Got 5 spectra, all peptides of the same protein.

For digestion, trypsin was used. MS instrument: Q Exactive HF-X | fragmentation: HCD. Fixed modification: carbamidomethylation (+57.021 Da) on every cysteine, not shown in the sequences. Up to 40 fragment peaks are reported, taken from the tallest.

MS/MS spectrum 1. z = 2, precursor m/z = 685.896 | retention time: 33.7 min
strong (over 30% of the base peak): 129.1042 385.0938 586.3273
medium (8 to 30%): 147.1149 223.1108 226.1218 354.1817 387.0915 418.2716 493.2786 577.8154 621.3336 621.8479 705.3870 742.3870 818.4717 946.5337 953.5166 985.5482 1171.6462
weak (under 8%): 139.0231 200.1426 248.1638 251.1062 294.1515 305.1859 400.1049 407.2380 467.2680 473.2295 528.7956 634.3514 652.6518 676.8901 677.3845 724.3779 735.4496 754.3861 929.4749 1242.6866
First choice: KAPQQIATDLGTK (confidence 99%)
Fragment ions: y1 = 147.11; y2 = 248.16; y3 = 305.19; y4 = 418.27; y6 = 634.35; y7 = 705.39; y8 = 818.47; y9 = 946.53; y11 = 1171.65; y11^2 = 586.33; y12 = 1242.69; y12^2 = 621.85; b2 = 200.14; b9 = 953.52; y1-H2O = 129.10; y10-H2O^2 = 528.80; y11-NH3^2 = 577.82; parent-H2O^2 = 676.89; parent-NH3^2 = 677.38; internal PQ = 226.12; internal PQQ = 354.18; internal PQQI = 467.27

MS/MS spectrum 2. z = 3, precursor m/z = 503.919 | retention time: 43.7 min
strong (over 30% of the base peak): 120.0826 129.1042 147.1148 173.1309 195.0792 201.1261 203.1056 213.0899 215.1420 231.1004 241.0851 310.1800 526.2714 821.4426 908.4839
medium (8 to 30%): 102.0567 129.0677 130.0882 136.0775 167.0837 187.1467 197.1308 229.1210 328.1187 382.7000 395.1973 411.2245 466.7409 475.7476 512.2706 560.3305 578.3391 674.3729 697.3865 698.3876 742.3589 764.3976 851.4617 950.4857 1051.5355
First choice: EESLTEFNHIYK (confidence 99%)
Fragment ions: y1 = 147.11; y2 = 310.18; y4 = 560.33; y5 = 674.37; y6 = 821.44; y6^2 = 411.22; y7 = 950.49; y7^2 = 475.75; y8 = 1051.54; y8^2 = 526.27; y1-H2O = 129.10; y1-NH3 = 130.09; y7-H2O^2 = 466.74; b2-H2O = 241.09; b3-H2O = 328.12; a1 = 102.06; a2 = 231.10; internal SL-CO = 173.13; internal LT-CO = 187.15; internal LT-H2O = 197.13; internal SL = 201.13; internal LT = 215.14; internal FNHI = 512.27; imm. F = 120.08; imm. Y = 136.08

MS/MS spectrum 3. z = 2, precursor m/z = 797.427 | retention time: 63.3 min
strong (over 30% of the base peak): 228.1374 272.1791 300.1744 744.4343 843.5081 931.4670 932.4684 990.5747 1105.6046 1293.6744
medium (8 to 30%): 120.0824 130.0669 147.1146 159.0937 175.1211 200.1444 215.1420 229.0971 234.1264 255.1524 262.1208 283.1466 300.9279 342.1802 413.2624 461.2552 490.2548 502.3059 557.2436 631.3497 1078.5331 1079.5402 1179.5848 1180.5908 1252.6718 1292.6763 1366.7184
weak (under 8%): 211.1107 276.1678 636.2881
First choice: LNNFDFVLEEVVR (confidence 99%)
Fragment ions: y1 = 175.12; y4 = 502.31; y5 = 631.35; y6 = 744.43; y7 = 843.51; y8 = 990.57; y9 = 1105.60; y10 = 1252.67; y11 = 1366.72; b2 = 228.14; b3 = 342.18; b2-NH3 = 211.11; a2 = 200.14; imm. F = 120.08

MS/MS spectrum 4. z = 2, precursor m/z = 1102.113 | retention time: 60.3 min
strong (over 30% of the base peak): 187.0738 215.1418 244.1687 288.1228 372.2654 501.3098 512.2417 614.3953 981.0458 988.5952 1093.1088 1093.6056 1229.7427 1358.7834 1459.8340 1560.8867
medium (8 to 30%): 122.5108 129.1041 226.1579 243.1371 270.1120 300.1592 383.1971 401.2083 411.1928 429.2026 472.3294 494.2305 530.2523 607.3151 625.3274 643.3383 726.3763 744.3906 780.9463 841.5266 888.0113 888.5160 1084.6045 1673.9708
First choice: EIGETLTTEQIFNLLEKPK (confidence 99%)
Fragment ions: y2 = 244.17; y3 = 372.27; y4 = 501.31; y5 = 614.40; y7 = 841.53; y8 = 988.60; y10 = 1229.74; y11 = 1358.78; y12 = 1459.83; y13 = 1560.89; y13^2 = 780.95; y14 = 1673.97; y15^2 = 888.01; y17^2 = 981.05; b2 = 243.14; b3 = 300.16; b4 = 429.20; b5 = 530.25; b6 = 643.34; b7 = 744.39; y1-H2O = 129.10; y2-H2O = 226.16; b4-H2O = 411.19; b5-H2O = 512.24; b6-H2O = 625.33; b7-H2O = 726.38; a2 = 215.14; a4 = 401.21; parent-H2O^2 = 1093.11; parent-NH3^2 = 1093.61; internal GE = 187.07; internal GET-H2O = 270.11; internal GET = 288.12; y15^2 13C = 888.52

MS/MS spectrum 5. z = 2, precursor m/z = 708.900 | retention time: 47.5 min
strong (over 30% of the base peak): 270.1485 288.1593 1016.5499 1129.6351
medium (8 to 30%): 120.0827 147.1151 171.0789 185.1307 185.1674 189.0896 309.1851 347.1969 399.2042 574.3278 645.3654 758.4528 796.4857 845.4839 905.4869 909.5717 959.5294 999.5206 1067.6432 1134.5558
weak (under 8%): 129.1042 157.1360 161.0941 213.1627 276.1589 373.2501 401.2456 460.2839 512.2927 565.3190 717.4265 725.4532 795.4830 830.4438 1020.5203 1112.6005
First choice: STVIGNSIANIAEK (confidence 99%)
Fragment ions: y1 = 147.12; y2 = 276.16; y3 = 347.20; y4 = 460.28; y5 = 574.33; y6 = 645.37; y7 = 758.45; y8 = 845.48; y9 = 959.53; y10 = 1016.55; y11 = 1129.64; y11^2 = 565.32; b2 = 189.09; b3 = 288.16; b4 = 401.25; y1-H2O = 129.10; y10-NH3 = 999.52; y11-NH3 = 1112.60; b2-H2O = 171.08; b3-H2O = 270.15; a2 = 161.09; a4 = 373.25; internal IA-CO = 157.14; internal IA = 185.13; internal VI-CO = 185.17; internal VI = 213.16

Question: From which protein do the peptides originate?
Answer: Arginine--tRNA ligase (argS, A0AAW9K761, Carnobacterium maltaromaticum).

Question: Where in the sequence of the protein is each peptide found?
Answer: EIGETLTTEQIFNLLEKPK (14-32), KAPQQIATDLGTK (52-64), STVIGNSIANIAEK (135-148), EESLTEFNHIYK (234-245), LNNFDFVLEEVVR (429-441).

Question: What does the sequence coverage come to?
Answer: Coverage 13% (71/563 residues).